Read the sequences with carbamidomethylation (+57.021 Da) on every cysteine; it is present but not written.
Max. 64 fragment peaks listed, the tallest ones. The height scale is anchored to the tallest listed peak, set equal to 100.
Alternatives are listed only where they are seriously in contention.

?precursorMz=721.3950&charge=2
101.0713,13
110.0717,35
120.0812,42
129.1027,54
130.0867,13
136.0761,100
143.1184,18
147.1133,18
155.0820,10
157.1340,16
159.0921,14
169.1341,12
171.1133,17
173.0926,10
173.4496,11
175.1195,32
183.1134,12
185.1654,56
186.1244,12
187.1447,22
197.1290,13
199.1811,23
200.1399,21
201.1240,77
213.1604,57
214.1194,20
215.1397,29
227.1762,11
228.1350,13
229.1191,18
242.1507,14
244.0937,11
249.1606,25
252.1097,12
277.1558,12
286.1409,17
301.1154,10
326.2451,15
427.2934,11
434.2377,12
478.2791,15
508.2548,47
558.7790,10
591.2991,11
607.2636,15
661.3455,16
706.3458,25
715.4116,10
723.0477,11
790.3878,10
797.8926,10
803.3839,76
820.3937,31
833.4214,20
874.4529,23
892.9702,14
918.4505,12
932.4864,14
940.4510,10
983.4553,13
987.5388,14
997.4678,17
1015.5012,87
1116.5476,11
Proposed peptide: IVLTPGAEGMGGAIR - 0.99
Modified residues: none
Explained intensity: 26%
Cleavages seen: 7 of 14
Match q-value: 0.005
Precursor neutral mass: 1440.775 Da
Fragment annotation:
101.0713,13 "n/a"
110.0717,35 "n/a"
120.0812,42 "n/a"
129.1027,54 "n/a"
130.0867,13 "n/a"
136.0761,100 "n/a"
143.1184,18 "n/a"
147.1133,18 "n/a"
155.0820,10 "n/a"
157.1340,16 "n/a"
159.0921,14 "n/a"
169.1341,12 "n/a"
171.1133,17 "n/a"
173.0926,10 "n/a"
173.4496,11 "n/a"
175.1195,32 "y1"
183.1134,12 "n/a"
185.1654,56 "a2"
186.1244,12 "n/a"
187.1447,22 "n/a"
197.1290,13 "n/a"
199.1811,23 "n/a"
200.1399,21 "n/a"
201.1240,77 "n/a"
213.1604,57 "b2"
214.1194,20 "n/a"
215.1397,29 "n/a"
227.1762,11 "n/a"
228.1350,13 "n/a"
229.1191,18 "n/a"
242.1507,14 "internal GAI"
244.0937,11 "n/a"
249.1606,25 "n/a"
252.1097,12 "n/a"
277.1558,12 "n/a"
286.1409,17 "n/a"
301.1154,10 "n/a"
326.2451,15 "b3"
427.2934,11 "b4"
434.2377,12 "n/a"
478.2791,15 "n/a"
508.2548,47 "y11(2+)"
558.7790,10 "y12(2+)"
591.2991,11 "n/a"
607.2636,15 "n/a"
661.3455,16 "y7"
706.3458,25 "n/a"
715.4116,10 "n/a"
723.0477,11 "n/a"
790.3878,10 "y8"
797.8926,10 "n/a"
803.3839,76 "n/a"
820.3937,31 "n/a"
833.4214,20 "n/a"
874.4529,23 "n/a"
892.9702,14 "n/a"
918.4505,12 "y10"
932.4864,14 "n/a"
940.4510,10 "n/a"
983.4553,13 "n/a"
987.5388,14 "n/a"
997.4678,17 "n/a"
1015.5012,87 "y11"
1116.5476,11 "y12"

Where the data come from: Sample conditions: organism: mouse cecal microbiota; treatment: 100% U-13C glucose labelling; medium: deoxygenated M9 medium with 0.3 g/L sodium thioglycolate; setting: anaerobic incubation. Protease used: trypsin. Tandem mass spectra were obtained on Orbitrap Fusion Lumos by means of HCD fragmentation.